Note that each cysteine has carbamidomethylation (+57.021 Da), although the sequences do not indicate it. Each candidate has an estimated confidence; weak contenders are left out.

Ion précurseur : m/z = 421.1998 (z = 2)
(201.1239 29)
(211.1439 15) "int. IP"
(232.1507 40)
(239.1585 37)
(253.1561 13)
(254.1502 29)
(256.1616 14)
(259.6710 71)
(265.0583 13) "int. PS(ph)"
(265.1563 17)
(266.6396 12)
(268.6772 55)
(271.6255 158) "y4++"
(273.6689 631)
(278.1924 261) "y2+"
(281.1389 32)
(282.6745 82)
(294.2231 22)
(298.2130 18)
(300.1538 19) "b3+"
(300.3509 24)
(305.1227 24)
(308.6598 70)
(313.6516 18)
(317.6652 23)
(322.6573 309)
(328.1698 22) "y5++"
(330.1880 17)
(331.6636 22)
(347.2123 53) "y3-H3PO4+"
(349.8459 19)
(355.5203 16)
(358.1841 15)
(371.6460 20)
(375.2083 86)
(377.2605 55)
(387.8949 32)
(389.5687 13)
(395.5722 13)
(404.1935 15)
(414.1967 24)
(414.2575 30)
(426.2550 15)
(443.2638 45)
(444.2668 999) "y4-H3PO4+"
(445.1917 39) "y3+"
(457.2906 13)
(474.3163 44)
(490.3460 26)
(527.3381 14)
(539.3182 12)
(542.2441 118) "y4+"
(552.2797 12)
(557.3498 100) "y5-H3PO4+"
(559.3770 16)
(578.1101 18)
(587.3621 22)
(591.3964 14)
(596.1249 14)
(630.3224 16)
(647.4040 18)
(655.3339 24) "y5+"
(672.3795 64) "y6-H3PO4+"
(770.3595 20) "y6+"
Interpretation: ADIPS(ph)PR(+6) (prob. 50%); or ADLPS(ph)PR(+6) (prob. 50%)
Observed mass: 840.385 Da

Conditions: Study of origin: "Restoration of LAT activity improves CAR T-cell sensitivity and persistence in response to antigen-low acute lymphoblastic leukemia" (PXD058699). The biological material was derived from Homo sapiens. The protease used was trypsin. The peptide ions were fragmented by HCD; the mass spectrometer was Q Exactive HF-X.